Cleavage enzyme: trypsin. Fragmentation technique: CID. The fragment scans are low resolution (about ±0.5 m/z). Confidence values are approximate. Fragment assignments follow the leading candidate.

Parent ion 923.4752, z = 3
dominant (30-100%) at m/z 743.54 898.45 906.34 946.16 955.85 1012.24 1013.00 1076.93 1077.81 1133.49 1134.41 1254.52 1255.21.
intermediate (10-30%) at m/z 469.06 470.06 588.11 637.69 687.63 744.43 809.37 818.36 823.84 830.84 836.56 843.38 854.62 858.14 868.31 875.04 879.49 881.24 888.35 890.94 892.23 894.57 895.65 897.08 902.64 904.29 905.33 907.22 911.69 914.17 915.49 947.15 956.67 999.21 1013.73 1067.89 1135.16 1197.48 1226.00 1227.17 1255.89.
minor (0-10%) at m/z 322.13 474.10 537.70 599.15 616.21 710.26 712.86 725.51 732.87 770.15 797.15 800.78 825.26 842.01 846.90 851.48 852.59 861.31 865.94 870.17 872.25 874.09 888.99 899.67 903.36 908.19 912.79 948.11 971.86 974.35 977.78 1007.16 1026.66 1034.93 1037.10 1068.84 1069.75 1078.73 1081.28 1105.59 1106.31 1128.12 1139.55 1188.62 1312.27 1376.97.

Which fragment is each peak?
ion	m/z
y9	946.16
y10++	537.70
y13++	687.63
y17++	898.45
y18++	955.85
y19++	1012.24
y20++	1076.93
y21++	1133.49
y24++	1254.52
b6	616.21
b21-H2O++	1081.28
y9 isotope	947.15

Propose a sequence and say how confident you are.
FLGGQLELDSDGYVVTKPGTTQTSVR (0.99)

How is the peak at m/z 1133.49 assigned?
m/z 1133.49 is labelled y21++, which refers to the last 21 residues (LELDSDGYVVTKPGTTQTSVR), charge 2+.

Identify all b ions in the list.
b6.